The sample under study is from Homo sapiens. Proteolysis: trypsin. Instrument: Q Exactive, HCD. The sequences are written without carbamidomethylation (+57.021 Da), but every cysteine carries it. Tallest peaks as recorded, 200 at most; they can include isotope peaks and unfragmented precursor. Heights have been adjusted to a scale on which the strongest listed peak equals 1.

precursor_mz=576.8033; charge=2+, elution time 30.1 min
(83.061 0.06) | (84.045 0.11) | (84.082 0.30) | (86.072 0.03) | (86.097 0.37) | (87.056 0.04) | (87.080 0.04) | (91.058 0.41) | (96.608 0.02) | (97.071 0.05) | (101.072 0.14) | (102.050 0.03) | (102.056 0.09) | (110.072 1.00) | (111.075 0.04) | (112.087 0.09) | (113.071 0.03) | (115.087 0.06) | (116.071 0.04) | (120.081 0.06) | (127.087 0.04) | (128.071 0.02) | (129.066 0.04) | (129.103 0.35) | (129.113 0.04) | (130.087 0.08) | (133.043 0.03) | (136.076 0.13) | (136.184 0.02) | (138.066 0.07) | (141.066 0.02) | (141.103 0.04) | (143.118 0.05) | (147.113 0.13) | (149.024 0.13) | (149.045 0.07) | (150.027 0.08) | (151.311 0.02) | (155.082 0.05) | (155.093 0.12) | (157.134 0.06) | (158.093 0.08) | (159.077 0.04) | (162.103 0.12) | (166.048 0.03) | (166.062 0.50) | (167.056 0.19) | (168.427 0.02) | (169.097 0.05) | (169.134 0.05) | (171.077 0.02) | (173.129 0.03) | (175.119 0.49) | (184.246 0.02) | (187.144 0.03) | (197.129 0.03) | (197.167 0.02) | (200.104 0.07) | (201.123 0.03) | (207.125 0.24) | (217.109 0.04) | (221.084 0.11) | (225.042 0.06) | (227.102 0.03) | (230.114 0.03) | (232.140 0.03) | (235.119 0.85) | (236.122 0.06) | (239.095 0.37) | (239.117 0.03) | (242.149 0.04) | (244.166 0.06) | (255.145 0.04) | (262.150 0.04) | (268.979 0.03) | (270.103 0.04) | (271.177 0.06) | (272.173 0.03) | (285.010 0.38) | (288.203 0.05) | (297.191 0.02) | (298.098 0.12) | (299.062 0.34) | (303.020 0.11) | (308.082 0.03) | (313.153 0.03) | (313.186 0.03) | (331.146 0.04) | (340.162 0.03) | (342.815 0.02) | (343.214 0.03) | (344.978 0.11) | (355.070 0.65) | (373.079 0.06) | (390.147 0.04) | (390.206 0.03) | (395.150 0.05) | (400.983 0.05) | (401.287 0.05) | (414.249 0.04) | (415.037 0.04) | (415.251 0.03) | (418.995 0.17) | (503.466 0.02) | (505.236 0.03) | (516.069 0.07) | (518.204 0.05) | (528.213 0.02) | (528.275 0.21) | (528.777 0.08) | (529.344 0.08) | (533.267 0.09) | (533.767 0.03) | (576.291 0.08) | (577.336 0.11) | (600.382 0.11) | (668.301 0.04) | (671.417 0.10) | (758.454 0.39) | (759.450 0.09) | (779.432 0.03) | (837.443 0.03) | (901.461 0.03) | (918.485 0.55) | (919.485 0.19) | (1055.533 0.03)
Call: PHCSAAGAILR (prob. 99%)
Modified residues: only the fixed ones; Precursor mass error: +4.4 ppm; Share of listed intensity explained: 41%; Protein's organism: Homo sapiens; Order not shown by the fragments: G7-A8
Annotated peaks:
86.097  immonium L/I
110.072  immonium H
111.075  immonium H iso1
112.087  immonium R-NH3
129.113  immonium R
133.043  immonium C(cam)
158.093  y1-NH3
175.119  y1
200.104  int AAG
207.125  a2
217.109  b2-H2O
230.114  int SAA
235.119  b2
236.122  b2 iso1
242.149  int GAI
271.177  y2-NH3
288.203  y2
313.186  int AGAI
390.147  int CSAA
395.150  b3
401.287  y3
528.275  y10(2+)
528.777  y10(2+) iso1
529.344  y5
600.382  y6
671.417  y7
758.454  y8
901.461  y9-NH3
918.485  y9
919.485  y9 iso1
1055.533  y10